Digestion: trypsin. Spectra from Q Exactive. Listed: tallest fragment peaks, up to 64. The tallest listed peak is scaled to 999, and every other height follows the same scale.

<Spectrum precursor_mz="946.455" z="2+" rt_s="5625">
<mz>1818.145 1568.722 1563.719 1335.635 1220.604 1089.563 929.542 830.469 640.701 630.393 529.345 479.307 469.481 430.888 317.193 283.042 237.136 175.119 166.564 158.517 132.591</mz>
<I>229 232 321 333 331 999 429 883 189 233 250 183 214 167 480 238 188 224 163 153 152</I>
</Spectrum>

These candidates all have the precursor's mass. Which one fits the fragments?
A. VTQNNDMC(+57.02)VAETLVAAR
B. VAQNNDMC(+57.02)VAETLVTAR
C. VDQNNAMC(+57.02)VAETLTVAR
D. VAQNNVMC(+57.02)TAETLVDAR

The answer is VTQNNDMC(+57.02)VAETLVAAR, option A. Tally of matched b and y ions: 10 for A, 1 for B, 1 for C and 1 for D.

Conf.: 99%
Annotation: y1 at 175.12; y3 at 317.19; y5 at 529.35; y6 at 630.39; y8 at 830.47; y9 at 929.54; y10 at 1089.56; y11 at 1220.60; y12 at 1335.64; y14 at 1563.72